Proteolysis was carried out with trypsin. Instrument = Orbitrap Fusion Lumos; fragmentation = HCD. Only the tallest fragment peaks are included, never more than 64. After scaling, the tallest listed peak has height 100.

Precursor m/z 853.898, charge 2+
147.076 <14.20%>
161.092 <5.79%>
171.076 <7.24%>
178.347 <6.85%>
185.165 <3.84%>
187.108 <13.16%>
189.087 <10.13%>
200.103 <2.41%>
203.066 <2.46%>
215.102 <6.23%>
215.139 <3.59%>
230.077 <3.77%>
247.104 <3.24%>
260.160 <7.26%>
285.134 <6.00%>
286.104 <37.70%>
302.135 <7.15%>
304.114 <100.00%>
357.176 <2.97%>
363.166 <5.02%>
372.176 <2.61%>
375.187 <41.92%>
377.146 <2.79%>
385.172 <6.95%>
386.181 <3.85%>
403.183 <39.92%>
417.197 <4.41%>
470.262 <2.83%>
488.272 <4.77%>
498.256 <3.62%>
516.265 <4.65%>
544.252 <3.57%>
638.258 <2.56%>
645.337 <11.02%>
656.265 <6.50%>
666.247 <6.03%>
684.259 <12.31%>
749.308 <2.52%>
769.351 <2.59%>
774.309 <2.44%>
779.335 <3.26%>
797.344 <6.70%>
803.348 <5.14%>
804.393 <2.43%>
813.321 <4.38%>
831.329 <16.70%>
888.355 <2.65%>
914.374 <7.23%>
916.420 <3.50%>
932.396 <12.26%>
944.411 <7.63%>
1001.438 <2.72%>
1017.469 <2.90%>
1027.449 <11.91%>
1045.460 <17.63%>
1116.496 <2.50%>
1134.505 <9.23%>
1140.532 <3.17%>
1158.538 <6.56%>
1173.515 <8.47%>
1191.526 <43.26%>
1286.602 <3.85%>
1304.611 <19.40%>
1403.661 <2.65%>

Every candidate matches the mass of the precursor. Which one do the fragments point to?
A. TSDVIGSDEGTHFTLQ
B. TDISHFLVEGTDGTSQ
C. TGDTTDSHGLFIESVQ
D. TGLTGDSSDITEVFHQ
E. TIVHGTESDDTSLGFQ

A, that is, TSDVIGSDEGTHFTLQ. Count of matched b and y ions: 10 for A, 2 for B, 1 for C, 1 for D and 2 for E.

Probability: 99%
Ions assigned:
147.08 → y1
161.09 → a2
171.08 → b2-H2O
187.11 → internal-DV-CO
189.09 → b2
203.07 → internal-SD
215.10 → internal-DV
215.14 → internal-TL
260.16 → y2
285.13 → internal-HF
286.10 → b3-H2O
302.14 → internal-SDV
304.11 → b3
375.19 → a4
385.17 → b4-H2O
386.18 → internal-THF
403.18 → b4
488.27 → a5
498.26 → b5-H2O
516.27 → b5
645.34 → y5
1116.50 → y10-H2O
1134.51 → y10
1173.52 → y11-H2O
1191.53 → y11
1286.60 → y12-H2O
1304.61 → y12